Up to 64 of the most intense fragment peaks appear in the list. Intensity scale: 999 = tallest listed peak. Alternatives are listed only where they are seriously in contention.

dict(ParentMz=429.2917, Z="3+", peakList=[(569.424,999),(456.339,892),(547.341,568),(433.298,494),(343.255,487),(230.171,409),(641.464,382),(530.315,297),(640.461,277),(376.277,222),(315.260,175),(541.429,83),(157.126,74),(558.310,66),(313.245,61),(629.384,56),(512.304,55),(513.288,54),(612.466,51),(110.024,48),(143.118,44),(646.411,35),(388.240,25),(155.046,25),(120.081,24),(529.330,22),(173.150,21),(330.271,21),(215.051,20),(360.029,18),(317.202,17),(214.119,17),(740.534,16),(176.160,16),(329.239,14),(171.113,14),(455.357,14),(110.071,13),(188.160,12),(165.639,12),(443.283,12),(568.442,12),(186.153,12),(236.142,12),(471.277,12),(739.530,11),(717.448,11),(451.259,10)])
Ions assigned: int AV-CO = 143.118; int AV = 171.113; int VN = 214.119; tag ion = 230.171; a1+ = 315.260; b1+ = 343.255; y1+ = 376.277; y2+ = 433.298; b2+ = 456.339; y3-H2O+ = 529.330; y3-NH3+ = 530.315; a3+ = 541.429; y3+ = 547.341; b3+ = 569.424; a4+ = 612.466; y4-NH3+ = 629.384; b4+ = 640.461; y4+ = 646.411; y5+ = 717.448; b5+ = 739.530
Peptide candidates: {"[TMT6plex]-ILLAVNGK[TMT6plex]": "99%"}
Mods: a TMT 6/10/11-plex tag on the N-terminus and a TMT 6/10/11-plex tag on K8 | Backbone bonds with an ion: 7 of 7 | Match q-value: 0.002 | Protein's organism: Homo sapiens

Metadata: Organism of origin: Homo sapiens. The sample: strain: iPSC line with NKX2-1 GFP and SFTPC tdTomato reporters; material: iPSC-derived alveolar epithelial type 2 cells; genotype: doxycycline-inducible KRAS G12D in AAVS1; extract: whole proteome; tmt mix: doxycycline vs vehicle. The protease here was trypsin. The instrument used was Q Exactive HF-X. The peak lists were processed by MaxQuant, which moves fragments of known charge to their 1+ m/z.